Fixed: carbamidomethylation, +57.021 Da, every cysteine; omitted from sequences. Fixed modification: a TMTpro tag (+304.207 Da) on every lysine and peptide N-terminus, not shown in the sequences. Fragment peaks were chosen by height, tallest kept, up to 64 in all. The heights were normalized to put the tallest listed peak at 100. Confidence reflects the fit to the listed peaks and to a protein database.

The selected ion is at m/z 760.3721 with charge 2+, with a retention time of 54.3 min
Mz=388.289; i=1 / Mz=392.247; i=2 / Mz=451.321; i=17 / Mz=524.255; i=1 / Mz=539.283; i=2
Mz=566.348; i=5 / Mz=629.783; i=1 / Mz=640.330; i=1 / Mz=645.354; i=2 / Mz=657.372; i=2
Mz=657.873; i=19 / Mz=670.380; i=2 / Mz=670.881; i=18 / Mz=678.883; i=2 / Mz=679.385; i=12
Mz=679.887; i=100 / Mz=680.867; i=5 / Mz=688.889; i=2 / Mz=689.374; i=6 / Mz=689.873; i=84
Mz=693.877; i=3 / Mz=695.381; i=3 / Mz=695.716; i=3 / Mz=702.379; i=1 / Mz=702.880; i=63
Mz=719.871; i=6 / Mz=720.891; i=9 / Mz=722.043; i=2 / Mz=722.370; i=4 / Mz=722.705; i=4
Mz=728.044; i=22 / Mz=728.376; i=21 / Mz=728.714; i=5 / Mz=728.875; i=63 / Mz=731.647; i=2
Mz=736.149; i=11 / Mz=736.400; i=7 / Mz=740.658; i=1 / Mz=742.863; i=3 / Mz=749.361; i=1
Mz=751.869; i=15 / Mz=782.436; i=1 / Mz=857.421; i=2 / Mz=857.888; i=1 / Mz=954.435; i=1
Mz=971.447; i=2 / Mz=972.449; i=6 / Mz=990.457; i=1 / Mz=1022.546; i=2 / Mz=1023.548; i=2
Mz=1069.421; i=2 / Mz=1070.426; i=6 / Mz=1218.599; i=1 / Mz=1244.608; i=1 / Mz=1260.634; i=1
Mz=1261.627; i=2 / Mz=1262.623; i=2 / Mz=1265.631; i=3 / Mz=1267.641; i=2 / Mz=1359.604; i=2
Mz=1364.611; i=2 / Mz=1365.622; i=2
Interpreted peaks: y1 +K 451.321, y2 +D 566.348, b1 +S 392.247, b2 +M[+15.9949] 539.283, b3 +T 640.330, b6 +S[+79.9663]FD 1069.421, y4-H3PO4 782.436, b6-H3PO4 971.447, prec-CH4SO^2+ 728.376
Matches: {"SM[+15.9949]TS[+79.9663]FDK": 0.90}
Modifications: oxidation on M2 and phosphorylation on S4; Mass error: +0.7 ppm; Matched intensity: 9%; Backbone bonds with an ion: 5 of 6; Protein: Ubiquitin carboxyl-terminal hydrolase 1, putative (PF3D7_0104300, Q8I296); Stretches of unproven order: S4-F5

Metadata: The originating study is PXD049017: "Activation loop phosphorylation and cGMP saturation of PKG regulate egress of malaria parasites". The sample derives from Plasmodium falciparum 3D7. The digest was prepared with trypsin. The instrument in this experiment was Orbitrap Eclipse; ions were fragmented by CID.